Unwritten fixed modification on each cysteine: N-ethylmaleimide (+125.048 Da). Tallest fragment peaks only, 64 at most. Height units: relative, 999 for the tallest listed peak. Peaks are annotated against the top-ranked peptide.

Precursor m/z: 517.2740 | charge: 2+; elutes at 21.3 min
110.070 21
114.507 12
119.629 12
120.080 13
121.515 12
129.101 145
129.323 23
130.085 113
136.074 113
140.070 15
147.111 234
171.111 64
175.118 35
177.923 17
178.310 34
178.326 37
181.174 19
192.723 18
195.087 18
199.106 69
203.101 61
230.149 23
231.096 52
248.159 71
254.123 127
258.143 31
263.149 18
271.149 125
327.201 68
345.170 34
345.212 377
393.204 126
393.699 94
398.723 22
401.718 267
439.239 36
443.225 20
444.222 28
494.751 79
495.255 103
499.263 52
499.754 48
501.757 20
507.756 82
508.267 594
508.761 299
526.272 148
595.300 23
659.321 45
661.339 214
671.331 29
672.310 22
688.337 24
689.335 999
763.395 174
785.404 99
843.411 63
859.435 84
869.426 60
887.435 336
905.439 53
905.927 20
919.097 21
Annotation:
y1 147.111
y2 248.159
y3 345.212
y4 508.267
y5 595.300
y7 763.395
b2 271.149
b4 439.239
b5 526.272
b6 689.335
b6++ 345.170
b7++ 393.699
b8 887.435
b8++ 444.222
y1-H2O 129.101
y1-NH3 130.085
y2-H2O 230.149
y3-H2O 327.201
b2-NH3 254.123
b6-H2O 671.331
b6-NH3 672.310
b8-H2O 869.426
a6 661.339
a8 859.435
precursor-NH3++ 508.761
int(PT-CO) 171.111
int(PT) 199.106
immonium Y 136.074
Rank 1: NRPASYPTK (prob. 99%)
Calculated monoisotopic mass: 1032.5352 Da
Error: -1.7 ppm
Backbone bonds with an ion: 6 of 8
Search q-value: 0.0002
Neutral mass: 1032.533 Da

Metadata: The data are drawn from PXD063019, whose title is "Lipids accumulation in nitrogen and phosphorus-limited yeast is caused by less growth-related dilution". Species in the dataset: Yarrowia lipolytica and Rhodotorula toruloides. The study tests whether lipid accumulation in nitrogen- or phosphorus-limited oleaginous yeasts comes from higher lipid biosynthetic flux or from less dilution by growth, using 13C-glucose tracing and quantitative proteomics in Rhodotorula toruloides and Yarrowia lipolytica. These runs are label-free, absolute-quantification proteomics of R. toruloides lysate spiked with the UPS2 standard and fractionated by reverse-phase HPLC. The sample: strain: IFO0880; material: cells; method: label-free data-dependent acquisition, Orbitrap Fusion Lumos. The digestion used trypsin. Fragmentation was done with HCD.